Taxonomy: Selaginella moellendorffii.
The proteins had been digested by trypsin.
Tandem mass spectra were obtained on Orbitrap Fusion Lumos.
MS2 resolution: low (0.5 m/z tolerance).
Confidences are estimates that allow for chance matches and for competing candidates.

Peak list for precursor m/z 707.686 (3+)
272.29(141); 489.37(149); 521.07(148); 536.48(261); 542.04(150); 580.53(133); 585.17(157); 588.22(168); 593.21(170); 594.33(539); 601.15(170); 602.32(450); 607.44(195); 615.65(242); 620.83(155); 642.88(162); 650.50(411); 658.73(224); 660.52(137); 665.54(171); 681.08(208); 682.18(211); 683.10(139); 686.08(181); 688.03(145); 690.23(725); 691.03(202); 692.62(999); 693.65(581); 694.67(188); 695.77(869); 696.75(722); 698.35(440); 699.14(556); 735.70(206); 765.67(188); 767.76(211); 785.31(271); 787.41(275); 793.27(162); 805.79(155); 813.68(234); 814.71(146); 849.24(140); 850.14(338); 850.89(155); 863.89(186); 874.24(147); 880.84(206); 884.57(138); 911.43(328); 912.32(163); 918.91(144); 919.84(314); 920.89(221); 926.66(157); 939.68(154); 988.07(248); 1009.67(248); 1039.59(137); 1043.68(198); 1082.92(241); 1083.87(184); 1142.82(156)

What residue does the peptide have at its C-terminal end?
Lysine, written K.

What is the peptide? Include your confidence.
- AADHNDPNGFYNLGVIYLK, 99%

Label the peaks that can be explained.
536.48,y4
542.04,y9(2+)
607.44,b6-NH3
615.65,y10(2+)
692.62,y6
693.65,y6 iso1
805.79,y7
850.14,b16(2+)
919.84,y8
920.89,y8 iso1
988.07,b18(2+)
1039.59,b10
1082.92,y9
1083.87,y9 iso1

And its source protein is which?
Uncharacterized protein (SELMODRAFT_118981, D8SKF6), residues 364 to 382; the same sequence is also encoded elsewhere (other genes: 1).

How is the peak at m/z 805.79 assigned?
The ion at m/z 805.79 is y7, corresponding to the last 7 residues (LGVIYLK), charge 1+.

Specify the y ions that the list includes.
y4, y6, y7, y8, y9 and y10.